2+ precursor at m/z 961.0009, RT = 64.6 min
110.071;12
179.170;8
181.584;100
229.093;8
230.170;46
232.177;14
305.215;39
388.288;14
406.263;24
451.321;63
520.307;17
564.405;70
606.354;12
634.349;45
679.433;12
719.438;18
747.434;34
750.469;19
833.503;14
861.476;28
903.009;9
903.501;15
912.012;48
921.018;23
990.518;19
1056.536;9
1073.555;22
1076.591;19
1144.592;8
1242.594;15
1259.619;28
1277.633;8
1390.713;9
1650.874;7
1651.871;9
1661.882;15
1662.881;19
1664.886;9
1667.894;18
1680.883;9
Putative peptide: [+304.2071]-TNNLNET[+79.9663]ADLK[+304.2071]
How sure: very high, 99%
Could also be: none close
Chemical formula: C66[13C]14H136N17[15N]4O30P
Calculated monoisotopic mass: 1919.9851 Da
Precursor error: +1.1 ppm
Cleavages seen: 10 of 10
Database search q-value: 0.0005
Species: Plasmodium falciparum
Neutral mass: 1919.987 Da
Order not shown by the fragments: none
Interpreted peaks: 229.093 int NN, 305.215 intact tag, 406.263 b1, 451.321 y1, 520.307 b2, 564.405 y2, 606.354 a3, 634.349 b3, 679.433 y3, 719.438 a4, 747.434 b4, 750.469 y4, 833.503 y5-H3PO4, 861.476 b5, 912.012 parent-H3PO4++, 990.518 b6, 1073.555 b7-H3PO4, 1076.591 y7-H3PO4, 1144.592 b8-H3PO4, 1259.619 b9-H3PO4

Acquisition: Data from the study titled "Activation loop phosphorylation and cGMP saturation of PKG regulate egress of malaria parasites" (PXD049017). In terms of species, the sample is from Plasmodium falciparum 3D7. Experimental condition: strain: 3D7; material: schizonts; treatment: compound 2 for 2 h then washout for 15 min; extract: phosphopeptides (SMOAC TiO2 and Fe-NTA), high pH reversed-phase fraction; tmt mix: PKG-GFP control, pkg T695A and pkg T695E lines (rapamycin treated), 3 biological x 2 technical replicates; fraction: 4. Proteolysis: trypsin. The instrument was Orbitrap Eclipse, and the fragmentation method was HCD.